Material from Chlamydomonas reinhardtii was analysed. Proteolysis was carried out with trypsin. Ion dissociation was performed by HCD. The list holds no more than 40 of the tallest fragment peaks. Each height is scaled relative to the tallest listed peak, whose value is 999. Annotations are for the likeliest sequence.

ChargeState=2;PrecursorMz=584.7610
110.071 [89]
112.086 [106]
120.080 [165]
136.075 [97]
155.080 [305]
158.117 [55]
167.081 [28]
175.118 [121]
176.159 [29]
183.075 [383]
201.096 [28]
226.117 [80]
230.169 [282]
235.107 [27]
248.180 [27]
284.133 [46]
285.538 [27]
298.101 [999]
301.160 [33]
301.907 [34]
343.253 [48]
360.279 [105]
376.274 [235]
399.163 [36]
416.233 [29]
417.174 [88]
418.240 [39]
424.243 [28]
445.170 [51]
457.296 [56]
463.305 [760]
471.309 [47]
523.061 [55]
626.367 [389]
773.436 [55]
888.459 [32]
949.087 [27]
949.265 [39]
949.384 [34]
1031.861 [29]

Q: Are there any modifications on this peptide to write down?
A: Yes, report acetylation on the N-terminus, phosphorylation on S1 and a TMT 6/10/11-plex tag on K7.

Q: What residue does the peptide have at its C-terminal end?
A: Lysine (K)

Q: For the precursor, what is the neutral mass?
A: Mass (neutral) 1167.507 Da, computed as (m/z − 1.00728) × 2.

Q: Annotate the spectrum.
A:
- 120.080: Imm-F
- 136.075: Imm-Y
- 183.075: b2-H3PO4
- 230.169: tag ion
- 298.101: b3-H3PO4
- 376.274: y1
- 445.170: b4-H3PO4
- 463.305: y2
- 626.367: y3
- 773.436: y4
- 888.459: y5

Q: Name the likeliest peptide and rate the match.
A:
#1 (ac)-S(ph)ADFYSK(tmt) | almost certain, 99%

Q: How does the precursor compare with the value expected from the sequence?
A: Calculated m/z 584.7599 implies an error of +1.9 ppm.

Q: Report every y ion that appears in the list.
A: y1, y2, y3, y4 and y5.

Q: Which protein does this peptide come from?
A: H(+)-transporting two-sector ATPase (CHLRE_10g461050v5, A8I164), residues 2 to 8.

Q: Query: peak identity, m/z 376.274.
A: m/z 376.274 is assigned as y1, that is, the last residue (K), charge 1+.